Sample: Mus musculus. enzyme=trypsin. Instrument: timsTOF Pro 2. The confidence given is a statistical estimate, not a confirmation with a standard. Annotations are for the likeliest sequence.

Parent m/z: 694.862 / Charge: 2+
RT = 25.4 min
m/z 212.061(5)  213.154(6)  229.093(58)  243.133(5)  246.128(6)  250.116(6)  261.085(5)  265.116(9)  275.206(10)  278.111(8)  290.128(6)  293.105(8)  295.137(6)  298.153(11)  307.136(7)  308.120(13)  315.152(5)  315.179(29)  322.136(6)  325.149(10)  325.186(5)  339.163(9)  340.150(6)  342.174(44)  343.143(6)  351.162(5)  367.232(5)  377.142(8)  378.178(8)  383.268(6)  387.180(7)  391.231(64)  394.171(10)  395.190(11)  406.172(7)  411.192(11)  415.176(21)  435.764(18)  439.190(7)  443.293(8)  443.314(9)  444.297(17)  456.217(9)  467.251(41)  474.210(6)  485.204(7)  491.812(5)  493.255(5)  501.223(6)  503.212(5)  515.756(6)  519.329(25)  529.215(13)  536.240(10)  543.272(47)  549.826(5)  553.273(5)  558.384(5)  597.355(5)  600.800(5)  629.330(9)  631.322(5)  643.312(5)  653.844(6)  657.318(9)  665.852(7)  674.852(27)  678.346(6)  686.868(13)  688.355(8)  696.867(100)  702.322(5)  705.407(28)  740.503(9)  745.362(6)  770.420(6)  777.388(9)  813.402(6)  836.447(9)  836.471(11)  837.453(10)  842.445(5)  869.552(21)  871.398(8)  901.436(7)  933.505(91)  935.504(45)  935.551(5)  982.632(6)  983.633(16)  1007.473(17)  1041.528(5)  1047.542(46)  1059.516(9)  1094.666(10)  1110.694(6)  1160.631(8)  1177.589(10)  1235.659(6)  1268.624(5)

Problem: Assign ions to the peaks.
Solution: 391.231 is y3, 519.329 is y4, 705.407 is y5, 836.447 is y6, 933.505 is y7, 467.251 is y7²⁺, 1047.542 is y8, 1160.631 is y9, 229.093 is b2, 342.174 is b3, 456.217 is b4, 553.273 is b5, 515.756 is y8-NH3²⁺, 629.330 is y10-NH3²⁺, 325.149 is b3-NH3, 439.190 is b4-NH3, 536.240 is b5-NH3, 325.186 is internal LNP, 343.143 is internal NPM, 415.176 is internal PMW, 543.272 is internal PMWK

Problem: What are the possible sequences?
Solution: NNLNPMWKPFK - near certain

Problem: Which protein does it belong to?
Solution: Copine-3 (Cpne3, Q8BT60), residues 185 to 195.

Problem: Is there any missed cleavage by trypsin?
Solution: None.

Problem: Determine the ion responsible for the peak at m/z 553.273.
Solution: Ion b5 is the peak at m/z 553.273: the first 5 residues (NNLNP), charge 1+.